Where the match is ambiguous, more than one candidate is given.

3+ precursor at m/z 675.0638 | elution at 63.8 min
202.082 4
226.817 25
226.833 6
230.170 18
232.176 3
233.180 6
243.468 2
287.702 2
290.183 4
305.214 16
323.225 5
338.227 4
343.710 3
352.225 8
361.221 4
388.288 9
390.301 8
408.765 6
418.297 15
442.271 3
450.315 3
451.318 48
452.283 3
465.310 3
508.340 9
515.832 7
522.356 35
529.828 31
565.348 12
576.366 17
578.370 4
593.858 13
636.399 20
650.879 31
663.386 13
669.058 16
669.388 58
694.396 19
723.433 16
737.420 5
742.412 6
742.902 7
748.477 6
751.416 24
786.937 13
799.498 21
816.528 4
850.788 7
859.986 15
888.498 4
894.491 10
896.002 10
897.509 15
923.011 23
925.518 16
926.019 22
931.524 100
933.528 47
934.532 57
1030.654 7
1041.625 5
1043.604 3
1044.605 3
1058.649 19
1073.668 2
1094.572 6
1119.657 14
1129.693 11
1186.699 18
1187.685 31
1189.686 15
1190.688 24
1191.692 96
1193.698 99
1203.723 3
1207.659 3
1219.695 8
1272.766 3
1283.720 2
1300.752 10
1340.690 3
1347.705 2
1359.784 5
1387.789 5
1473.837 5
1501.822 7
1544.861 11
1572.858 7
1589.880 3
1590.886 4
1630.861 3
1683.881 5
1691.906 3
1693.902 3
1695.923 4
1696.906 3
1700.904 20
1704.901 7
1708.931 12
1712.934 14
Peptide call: [TMTpro]-LRELIEAGNSNAK[TMTpro]
Chance of being right: 99%
Mods: a TMTpro tag on the N-terminus and a TMTpro tag on K13; Chemical formula: C75[13C]14H153N21[15N]4O27; Calculated monoisotopic mass: 2022.1719 Da; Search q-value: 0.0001; Protein match: Pyruvate kinase (pykA, Q6MLB5); Residues: 204-216; Measured neutral mass: 2022.170 Da; Order taken from the database: none
Interpreted peaks: 287.70 [b2 2+]; 305.21 [tag ion]; 343.71 [b3-NH3 2+]; 352.23 [b3 2+]; 390.30 [a1]; 408.77 [b4 2+]; 418.30 [b1]; 451.32 [y1]; 465.31 [b5 2+]; 522.36 [y2]; 529.83 [b6 2+]; 565.35 [b7 2+]; 593.86 [b8 2+]; 636.40 [y3]; 650.88 [b9 2+]; 669.06 [precursor-H2O 3+]; 669.39 [precursor-NH3 3+]; 694.40 [b10 2+]; 723.43 [y4]; 742.41 [b11-H2O 2+]; 742.90 [b11-NH3 2+]; 751.42 [b11 2+]; 786.94 [b12 2+]; 799.50 [b4-NH3]; 816.53 [b4]; 894.49 [y6]; 1030.65 [a6]; 1041.63 [b6-NH3]; 1058.65 [b6]; 1094.57 [y8]; 1129.69 [b7]; 1186.70 [b8]; 1207.66 [y9]; 1283.72 [b9-NH3]; 1300.75 [b9]; 1359.78 [a10]; 1387.79 [b10]; 1473.84 [a11]; 1501.82 [b11]; 1544.86 [a12]; 1572.86 [b12]

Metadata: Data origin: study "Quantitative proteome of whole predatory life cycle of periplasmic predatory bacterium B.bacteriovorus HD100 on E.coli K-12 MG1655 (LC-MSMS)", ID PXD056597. The material is from Bdellovibrio bacteriovorus HD100. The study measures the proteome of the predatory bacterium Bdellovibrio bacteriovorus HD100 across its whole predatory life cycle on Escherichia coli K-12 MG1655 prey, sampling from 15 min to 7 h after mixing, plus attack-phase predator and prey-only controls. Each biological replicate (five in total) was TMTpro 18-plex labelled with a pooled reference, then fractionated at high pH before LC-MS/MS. Experimental condition: strain: HD100 and K-12 MG1655; material: cell pellet; genotype: wild type; medium: Ca/HEPES buffer. The peptides result from digestion with trypsin. Run on Orbitrap Fusion Lumos.